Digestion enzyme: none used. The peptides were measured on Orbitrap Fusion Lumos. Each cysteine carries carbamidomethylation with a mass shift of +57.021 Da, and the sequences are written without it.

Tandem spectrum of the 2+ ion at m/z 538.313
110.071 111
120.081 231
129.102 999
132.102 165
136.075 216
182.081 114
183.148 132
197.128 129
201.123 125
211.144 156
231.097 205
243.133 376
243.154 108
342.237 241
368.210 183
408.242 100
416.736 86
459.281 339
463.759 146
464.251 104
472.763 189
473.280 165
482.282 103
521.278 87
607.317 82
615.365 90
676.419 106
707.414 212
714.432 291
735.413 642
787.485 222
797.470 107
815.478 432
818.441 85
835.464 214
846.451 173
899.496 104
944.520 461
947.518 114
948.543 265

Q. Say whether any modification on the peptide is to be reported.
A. No modification to report.

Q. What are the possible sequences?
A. KMKINVTEI [very strong]

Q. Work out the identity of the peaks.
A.
m/z 132.102: y1
m/z 947.518: y8
m/z 615.365: b5
m/z 714.432: b6
m/z 815.478: b7
m/z 408.242: b7++
m/z 944.520: b8
m/z 472.763: b8++
m/z 243.133: y2-H2O
m/z 797.470: b7-H2O
m/z 463.759: b8-H2O++
m/z 464.251: b8-NH3++
m/z 787.485: a7

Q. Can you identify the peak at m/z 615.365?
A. m/z 615.365 corresponds to b5, i.e. the first 5 residues (KMKIN), charge 1+.

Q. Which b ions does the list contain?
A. b5, b6, b7 and b8.